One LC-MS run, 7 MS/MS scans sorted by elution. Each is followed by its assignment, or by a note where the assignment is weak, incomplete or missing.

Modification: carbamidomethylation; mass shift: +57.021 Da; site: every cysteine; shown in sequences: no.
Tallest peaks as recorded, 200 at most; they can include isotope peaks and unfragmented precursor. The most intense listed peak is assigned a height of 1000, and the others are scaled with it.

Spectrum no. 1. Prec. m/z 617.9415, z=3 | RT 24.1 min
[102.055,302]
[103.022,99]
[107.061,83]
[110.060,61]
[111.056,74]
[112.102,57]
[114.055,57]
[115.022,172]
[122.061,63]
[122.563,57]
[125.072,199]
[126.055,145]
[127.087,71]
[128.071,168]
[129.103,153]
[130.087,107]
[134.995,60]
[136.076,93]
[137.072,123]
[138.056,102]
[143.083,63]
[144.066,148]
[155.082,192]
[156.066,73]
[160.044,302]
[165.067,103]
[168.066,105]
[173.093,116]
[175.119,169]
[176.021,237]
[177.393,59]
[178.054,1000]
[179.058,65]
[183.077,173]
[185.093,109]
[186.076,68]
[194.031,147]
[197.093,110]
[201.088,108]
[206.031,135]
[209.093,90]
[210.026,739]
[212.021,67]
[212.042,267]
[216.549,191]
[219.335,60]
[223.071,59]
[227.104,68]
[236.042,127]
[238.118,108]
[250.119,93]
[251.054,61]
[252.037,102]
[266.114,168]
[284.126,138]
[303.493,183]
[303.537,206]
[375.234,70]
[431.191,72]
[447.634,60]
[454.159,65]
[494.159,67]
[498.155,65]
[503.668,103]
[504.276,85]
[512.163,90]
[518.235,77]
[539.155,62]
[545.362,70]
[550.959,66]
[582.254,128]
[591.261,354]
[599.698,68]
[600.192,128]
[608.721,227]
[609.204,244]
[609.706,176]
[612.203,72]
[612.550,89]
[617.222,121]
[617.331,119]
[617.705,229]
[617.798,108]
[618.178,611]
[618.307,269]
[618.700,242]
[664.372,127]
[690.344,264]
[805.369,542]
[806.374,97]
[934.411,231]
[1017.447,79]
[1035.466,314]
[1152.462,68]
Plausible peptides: unknown

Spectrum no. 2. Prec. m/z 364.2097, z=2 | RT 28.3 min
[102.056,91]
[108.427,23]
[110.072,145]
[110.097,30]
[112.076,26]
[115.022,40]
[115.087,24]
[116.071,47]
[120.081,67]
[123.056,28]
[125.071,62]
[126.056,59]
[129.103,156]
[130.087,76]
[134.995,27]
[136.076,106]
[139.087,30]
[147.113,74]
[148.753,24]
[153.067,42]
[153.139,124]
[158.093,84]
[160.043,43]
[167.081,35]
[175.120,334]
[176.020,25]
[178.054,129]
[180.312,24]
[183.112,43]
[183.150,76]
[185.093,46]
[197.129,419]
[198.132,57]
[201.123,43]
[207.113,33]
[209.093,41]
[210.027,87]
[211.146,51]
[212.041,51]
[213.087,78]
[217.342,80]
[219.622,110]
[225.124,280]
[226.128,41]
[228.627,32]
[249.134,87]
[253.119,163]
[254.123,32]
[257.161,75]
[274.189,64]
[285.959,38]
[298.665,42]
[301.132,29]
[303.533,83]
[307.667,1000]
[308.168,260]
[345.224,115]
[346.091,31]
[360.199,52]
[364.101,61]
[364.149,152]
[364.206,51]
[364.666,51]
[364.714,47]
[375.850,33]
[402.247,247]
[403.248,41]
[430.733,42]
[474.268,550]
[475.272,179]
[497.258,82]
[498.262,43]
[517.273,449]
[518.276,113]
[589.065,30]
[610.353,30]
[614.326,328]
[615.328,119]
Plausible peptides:
* LPDGAVR [98%]
Explained intensity: 43%
Fragment ions: 158.093 y1-NH3, 175.120 y1, 183.150 a2, 185.093 internal PD-CO, 211.146 b2, 213.087 internal PD, 257.161 y2-NH3, 274.189 y2, 298.665 y6-H2O^2, 307.667 y6^2, 308.168 y6^2 iso1, 345.224 y3, 402.247 y4, 403.248 y4 iso1, 517.273 y5, 518.276 y5 iso1, 614.326 y6, 615.328 y6 iso1

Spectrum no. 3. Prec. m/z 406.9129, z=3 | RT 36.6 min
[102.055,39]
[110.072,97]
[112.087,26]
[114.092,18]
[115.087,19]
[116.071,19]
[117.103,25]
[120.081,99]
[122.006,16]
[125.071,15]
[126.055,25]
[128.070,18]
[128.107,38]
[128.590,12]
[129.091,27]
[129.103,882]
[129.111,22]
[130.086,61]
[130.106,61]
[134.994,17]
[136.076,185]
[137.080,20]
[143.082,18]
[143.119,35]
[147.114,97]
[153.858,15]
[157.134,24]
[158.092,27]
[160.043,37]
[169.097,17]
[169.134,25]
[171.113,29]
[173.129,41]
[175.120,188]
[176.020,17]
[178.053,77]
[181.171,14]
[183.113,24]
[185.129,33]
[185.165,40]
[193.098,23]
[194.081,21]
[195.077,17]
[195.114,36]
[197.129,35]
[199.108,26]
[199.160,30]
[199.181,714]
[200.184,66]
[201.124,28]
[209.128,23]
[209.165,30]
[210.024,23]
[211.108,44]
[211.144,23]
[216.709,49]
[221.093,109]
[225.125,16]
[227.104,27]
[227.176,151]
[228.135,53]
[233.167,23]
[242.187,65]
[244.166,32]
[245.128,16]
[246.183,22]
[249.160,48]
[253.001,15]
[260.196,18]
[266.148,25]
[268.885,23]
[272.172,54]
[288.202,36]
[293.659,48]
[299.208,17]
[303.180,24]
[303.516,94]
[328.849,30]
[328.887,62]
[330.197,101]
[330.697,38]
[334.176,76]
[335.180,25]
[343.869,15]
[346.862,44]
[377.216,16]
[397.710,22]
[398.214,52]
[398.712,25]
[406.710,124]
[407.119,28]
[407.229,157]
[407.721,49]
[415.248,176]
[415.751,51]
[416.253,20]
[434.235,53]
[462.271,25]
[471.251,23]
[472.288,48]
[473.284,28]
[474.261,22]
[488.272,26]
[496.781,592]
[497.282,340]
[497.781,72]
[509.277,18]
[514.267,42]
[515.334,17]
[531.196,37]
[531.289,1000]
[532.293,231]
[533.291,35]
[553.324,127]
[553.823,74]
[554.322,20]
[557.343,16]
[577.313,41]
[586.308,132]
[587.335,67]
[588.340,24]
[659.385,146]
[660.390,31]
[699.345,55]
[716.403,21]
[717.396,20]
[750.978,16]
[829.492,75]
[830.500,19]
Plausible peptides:
* IIYGLKPGTTR [99%]
Explained intensity: 56%
Fragment ions: 112.087 imm(R-NH3), 136.076 imm(Y), 137.080 imm(Y) iso1, 143.119 internal GL-CO, 158.092 y1-NH3, 171.113 internal GL, 175.120 y1, 193.098 internal YG-CO, 199.181 a2, 200.184 a2 iso1, 209.165 b2-H2O, 221.093 internal YG, 227.176 b2, 242.187 internal LK, 266.148 y5^2, 299.208 internal GLK, 330.197 y6^2, 330.697 y6^2 iso1, 334.176 internal IYG, 335.180 internal IYG iso1, 377.216 y3, 415.248 y8^2, 415.751 y8^2 iso1, 416.253 y8^2 iso2, 434.235 y4, 462.271 internal YGLK, 472.288 b9^2, 488.272 y9-NH3^2, 496.781 y9^2, 497.282 y9^2 iso1, 497.781 y9^2 iso2, 514.267 y5-NH3, 531.289 y5, 532.293 y5 iso1, 533.291 y5 iso2, 553.324 y10^2, 553.823 y10^2 iso1, 554.322 y10^2 iso2, 659.385 y6, 660.390 y6 iso1, 829.492 y8, 830.500 y8 iso1

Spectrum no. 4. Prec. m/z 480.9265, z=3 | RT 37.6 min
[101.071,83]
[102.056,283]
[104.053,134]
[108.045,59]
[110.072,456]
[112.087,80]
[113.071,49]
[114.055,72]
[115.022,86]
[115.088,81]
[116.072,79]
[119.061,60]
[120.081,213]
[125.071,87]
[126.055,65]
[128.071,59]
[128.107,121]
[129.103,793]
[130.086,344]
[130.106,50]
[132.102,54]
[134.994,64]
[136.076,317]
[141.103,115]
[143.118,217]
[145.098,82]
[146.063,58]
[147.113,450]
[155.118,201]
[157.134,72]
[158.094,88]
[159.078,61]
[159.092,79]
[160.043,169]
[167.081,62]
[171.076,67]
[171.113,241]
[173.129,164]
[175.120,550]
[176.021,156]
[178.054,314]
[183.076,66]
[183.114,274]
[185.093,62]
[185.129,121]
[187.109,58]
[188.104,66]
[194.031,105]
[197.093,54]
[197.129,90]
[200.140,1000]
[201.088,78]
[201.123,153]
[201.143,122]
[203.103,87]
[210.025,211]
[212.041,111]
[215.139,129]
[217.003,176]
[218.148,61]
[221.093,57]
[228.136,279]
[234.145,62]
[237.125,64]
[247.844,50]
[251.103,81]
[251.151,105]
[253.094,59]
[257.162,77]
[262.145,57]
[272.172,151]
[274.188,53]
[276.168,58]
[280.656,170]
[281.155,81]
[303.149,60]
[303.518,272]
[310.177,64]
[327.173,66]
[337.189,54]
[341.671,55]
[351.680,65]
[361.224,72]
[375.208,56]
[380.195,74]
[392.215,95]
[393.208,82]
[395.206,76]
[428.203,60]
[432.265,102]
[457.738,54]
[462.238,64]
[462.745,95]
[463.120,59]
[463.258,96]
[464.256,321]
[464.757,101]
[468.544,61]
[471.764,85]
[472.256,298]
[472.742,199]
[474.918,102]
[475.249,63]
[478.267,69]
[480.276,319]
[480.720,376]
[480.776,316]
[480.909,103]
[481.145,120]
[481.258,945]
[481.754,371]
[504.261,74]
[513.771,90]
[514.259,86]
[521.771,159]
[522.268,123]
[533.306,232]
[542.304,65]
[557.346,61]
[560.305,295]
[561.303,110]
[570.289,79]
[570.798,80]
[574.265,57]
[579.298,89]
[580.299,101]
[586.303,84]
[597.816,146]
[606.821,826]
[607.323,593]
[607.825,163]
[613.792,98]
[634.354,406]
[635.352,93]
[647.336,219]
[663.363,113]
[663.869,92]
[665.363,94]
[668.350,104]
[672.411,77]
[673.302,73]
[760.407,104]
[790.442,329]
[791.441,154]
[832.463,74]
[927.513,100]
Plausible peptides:
* (ac)-MKLHELSPATGSK [95%]
Explained intensity: 19%
Fragment ions: 102.056 imm(E), 104.053 imm(M), 110.072 imm(H), 129.103 y1-H2O, 130.086 y1-NH3, 130.106 y1-H2O iso1, 146.063 a1, 147.113 y1, 234.145 y2, 280.656 y6^2, 281.155 y6^2 iso1, 392.215 y4, 463.258 y5, 474.918 prec-H2O^3, 475.249 prec-H2O^3 iso1, 513.771 y10^2, 560.305 y6, 561.303 y6 iso1, 634.354 y12^2, 647.336 y7

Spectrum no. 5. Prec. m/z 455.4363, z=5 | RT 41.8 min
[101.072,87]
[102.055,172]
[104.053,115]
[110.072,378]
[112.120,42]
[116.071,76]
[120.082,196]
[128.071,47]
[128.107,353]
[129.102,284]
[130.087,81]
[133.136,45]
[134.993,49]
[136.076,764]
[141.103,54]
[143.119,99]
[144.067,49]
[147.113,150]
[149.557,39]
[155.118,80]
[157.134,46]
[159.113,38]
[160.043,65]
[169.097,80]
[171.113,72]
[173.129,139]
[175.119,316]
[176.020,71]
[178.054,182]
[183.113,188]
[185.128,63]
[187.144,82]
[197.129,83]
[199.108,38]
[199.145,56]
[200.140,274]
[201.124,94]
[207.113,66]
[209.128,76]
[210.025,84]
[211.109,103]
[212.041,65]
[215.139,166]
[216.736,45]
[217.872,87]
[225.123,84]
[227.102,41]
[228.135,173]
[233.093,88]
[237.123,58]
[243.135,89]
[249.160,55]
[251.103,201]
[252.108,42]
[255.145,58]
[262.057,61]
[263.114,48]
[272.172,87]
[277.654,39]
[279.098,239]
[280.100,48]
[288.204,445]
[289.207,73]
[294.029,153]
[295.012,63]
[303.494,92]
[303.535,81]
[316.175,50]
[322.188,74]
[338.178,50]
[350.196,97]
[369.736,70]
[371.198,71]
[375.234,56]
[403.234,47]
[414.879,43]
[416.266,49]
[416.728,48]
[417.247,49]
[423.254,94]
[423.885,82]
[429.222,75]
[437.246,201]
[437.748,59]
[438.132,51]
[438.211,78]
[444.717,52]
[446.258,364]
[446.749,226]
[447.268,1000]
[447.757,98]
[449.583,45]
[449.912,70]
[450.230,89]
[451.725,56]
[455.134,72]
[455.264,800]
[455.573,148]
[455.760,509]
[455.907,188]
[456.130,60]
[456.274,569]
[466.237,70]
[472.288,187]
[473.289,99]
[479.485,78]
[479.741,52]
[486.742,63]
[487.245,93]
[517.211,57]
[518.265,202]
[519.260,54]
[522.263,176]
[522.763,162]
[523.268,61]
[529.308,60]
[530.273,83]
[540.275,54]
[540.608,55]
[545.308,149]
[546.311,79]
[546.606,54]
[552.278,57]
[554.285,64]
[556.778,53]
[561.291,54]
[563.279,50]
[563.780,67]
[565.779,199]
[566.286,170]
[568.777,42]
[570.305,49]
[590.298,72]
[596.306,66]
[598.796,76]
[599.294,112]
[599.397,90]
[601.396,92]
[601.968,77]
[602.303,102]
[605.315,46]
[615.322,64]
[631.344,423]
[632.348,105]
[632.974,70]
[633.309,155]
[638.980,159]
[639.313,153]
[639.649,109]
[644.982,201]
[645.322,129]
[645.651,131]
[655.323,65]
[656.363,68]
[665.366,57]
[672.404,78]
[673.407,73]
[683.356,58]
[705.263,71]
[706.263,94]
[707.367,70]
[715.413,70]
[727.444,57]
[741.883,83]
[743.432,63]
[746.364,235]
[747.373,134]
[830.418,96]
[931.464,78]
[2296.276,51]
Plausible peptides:
* LNIEANHATLAGHTFEHELR [99%]
Explained intensity: 17%
Fragment ions: 102.055 imm(E), 110.072 imm(H), 120.082 imm(F), 175.119 y1, 200.140 a2, 209.128 y3^2, 211.109 b2-NH3, 228.135 b2, 277.654 y4^2, 288.204 y2, 289.207 y2 iso1, 417.247 y3, 466.237 y7^2, 540.275 y14^3, 540.608 y14^3 iso1, 563.279 y9^2, 563.780 y9^2 iso1, 598.796 y10^2, 601.968 y16^3, 602.303 y16^3 iso1, 644.982 y17^3, 645.322 y17^3 iso1, 645.651 y17^3 iso2, 830.418 y6, 931.464 y7

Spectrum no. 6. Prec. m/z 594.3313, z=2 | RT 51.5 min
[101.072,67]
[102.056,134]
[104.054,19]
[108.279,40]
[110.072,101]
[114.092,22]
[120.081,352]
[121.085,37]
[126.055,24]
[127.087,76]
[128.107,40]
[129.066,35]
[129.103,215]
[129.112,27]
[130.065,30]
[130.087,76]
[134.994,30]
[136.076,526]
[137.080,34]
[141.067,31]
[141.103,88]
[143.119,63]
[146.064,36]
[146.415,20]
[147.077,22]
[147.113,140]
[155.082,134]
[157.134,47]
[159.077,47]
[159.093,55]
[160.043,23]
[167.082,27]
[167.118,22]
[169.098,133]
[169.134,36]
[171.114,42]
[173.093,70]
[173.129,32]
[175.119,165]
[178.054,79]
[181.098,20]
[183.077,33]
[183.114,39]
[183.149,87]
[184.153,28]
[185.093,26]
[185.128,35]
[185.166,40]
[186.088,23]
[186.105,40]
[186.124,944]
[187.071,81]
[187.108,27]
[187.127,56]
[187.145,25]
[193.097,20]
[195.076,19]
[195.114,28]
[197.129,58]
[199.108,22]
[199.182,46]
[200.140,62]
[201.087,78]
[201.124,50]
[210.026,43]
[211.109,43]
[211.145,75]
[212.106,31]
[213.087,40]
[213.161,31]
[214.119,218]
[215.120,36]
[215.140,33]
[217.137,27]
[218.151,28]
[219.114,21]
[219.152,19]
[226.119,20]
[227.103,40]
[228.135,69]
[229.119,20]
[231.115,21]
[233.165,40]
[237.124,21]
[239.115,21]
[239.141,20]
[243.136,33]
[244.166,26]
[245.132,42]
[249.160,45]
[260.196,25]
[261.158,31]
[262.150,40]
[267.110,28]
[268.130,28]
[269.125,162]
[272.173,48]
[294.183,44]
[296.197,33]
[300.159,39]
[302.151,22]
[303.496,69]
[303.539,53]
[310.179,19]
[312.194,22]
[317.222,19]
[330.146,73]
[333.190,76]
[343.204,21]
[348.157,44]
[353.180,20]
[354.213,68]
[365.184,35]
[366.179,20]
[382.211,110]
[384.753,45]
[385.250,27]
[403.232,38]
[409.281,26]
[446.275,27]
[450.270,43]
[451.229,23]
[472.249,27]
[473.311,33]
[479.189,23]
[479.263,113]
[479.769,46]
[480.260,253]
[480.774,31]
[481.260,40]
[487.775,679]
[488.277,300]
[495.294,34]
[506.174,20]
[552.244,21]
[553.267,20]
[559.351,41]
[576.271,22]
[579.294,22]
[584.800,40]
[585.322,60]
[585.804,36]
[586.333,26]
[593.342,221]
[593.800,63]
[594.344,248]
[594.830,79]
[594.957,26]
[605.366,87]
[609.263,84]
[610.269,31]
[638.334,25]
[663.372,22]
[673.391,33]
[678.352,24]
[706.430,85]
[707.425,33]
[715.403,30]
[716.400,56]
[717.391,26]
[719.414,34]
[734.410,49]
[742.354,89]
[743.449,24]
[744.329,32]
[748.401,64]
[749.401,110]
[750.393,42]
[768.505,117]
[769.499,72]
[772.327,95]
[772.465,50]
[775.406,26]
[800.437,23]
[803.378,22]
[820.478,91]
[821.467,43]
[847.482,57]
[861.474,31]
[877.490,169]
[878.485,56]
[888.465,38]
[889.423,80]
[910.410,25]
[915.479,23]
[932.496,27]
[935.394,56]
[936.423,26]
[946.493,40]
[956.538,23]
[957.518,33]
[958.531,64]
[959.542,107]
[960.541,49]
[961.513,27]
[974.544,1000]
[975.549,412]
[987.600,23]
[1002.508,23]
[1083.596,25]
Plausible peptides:
* NVPGNLLFASR [95%]
Explained intensity: 44%
Fragment ions: 120.081 imm(F), 121.085 imm(F) iso1, 127.087 internal PG-CO, 129.112 imm(R), 141.067 internal AS-H2O, 155.082 internal PG, 159.077 internal AS, 169.134 internal VP-CO, 175.119 y1, 186.124 a2, 187.127 a2 iso1, 197.129 internal VP, 200.140 internal NL-CO, 214.119 b2, 219.114 internal FA, 228.135 internal NL, 233.165 internal LF-CO, 261.158 internal LF, 262.150 y2, 269.125 internal PGN, 333.190 y3, 382.211 internal PGNL, 479.263 y9-NH3^2, 479.769 y9-NH3^2 iso1, 480.260 y4, 481.260 y4 iso1, 487.775 y9^2, 488.277 y9^2 iso1, 495.294 internal PGNLL, 585.322 prec-H2O^2, 706.430 y6, 820.478 y7, 877.490 y8, 878.485 y8 iso1, 956.538 y9-H2O, 957.518 y9-NH3, 974.544 y9, 975.549 y9 iso1

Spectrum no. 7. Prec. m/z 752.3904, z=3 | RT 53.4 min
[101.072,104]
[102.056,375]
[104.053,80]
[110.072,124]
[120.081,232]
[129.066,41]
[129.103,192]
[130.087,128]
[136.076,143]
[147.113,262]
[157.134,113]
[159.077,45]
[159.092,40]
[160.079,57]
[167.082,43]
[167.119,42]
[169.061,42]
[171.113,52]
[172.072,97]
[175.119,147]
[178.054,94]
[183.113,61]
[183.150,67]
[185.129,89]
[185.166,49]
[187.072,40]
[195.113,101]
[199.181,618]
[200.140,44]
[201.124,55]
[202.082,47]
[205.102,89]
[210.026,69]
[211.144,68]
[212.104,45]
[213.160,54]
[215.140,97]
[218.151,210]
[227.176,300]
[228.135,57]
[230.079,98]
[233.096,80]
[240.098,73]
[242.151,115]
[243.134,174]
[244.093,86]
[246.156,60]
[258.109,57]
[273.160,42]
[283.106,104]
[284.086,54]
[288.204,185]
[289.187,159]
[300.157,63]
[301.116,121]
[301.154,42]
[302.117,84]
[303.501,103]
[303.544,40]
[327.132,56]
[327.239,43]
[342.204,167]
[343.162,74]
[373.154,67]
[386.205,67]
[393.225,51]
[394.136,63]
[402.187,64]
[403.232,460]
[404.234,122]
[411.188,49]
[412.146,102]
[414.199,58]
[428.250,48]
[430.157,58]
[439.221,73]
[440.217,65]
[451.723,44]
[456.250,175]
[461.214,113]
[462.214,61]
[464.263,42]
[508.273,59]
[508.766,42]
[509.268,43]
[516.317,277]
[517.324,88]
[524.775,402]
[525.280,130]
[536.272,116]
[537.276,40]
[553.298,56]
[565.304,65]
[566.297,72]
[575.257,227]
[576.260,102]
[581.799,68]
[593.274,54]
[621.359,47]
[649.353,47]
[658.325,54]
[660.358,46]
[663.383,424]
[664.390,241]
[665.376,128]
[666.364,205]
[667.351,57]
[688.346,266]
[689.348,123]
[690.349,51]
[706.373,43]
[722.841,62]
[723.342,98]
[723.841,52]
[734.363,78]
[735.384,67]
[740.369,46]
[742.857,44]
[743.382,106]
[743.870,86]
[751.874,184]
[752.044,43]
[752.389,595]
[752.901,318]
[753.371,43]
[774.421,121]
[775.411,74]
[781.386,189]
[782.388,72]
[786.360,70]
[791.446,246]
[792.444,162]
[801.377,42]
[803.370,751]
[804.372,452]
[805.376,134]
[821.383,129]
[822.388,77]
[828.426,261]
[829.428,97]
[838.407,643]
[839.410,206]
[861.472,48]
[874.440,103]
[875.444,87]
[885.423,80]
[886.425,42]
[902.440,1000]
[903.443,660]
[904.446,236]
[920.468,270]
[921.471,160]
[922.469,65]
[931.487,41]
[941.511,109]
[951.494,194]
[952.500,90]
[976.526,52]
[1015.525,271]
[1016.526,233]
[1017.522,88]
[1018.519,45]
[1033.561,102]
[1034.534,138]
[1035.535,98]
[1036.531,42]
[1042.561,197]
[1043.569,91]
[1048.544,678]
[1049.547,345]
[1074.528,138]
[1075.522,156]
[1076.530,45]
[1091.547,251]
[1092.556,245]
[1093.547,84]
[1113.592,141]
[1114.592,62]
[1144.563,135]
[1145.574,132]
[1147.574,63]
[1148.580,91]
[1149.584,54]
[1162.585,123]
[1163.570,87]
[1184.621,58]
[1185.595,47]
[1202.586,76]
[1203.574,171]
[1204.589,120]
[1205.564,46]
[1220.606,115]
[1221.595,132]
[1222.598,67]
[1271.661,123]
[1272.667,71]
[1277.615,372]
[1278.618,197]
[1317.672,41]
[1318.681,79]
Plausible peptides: none found

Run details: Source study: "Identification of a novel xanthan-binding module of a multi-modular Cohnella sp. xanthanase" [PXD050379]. Species of origin: Cohnella sp. Sample details: strain: 56 VKM B-36720; genome: JAZDQE000000000; material: culture supernatant (secretome); extract: in-gel tryptic digest. Proteolysis: trypsin. Run on Q Exactive HF, fragmented with HCD.